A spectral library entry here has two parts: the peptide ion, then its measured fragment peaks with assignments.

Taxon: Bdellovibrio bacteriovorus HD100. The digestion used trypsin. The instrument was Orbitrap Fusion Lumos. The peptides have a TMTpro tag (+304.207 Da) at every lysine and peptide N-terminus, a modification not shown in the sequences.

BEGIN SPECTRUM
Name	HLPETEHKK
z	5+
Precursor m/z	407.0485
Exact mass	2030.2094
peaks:
110.071; 31 (immonium H)
207.643; 44
221.640; 29 (b1(2+))
226.822; 45
227.103; 13 (int(PE))
230.170; 7
243.382; 6
257.493; 5
266.824; 9
277.067; 6
290.503; 6
305.214; 49 (tag ion)
323.225; 9
328.150; 10 (int(PET))
331.201; 13
369.973; 10
385.245; 8
385.733; 11
388.289; 26
391.229; 23 (b4(2+))
399.730; 26
414.278; 39 (a1)
435.251; 13
442.274; 100 (b1)
442.315; 29 (y2(2+))
447.771; 12
451.321; 36 (y1)
470.768; 21
492.960; 34 (y7(3+))
510.845; 24 (y3(2+))
534.796; 14
535.831; 6
538.805; 12
547.316; 10
548.372; 9
555.357; 10 (b2)
566.253; 8
575.369; 7 (y4(2+))
625.891; 16 (y5(2+))
652.416; 5 (b3)
658.374; 8
658.871; 11
660.376; 7
661.378; 7
661.879; 16
690.411; 6 (y6(2+))
723.490; 6
1234.143; 5
1255.062; 5
1567.657; 5
END SPECTRUM
P(correct): 99%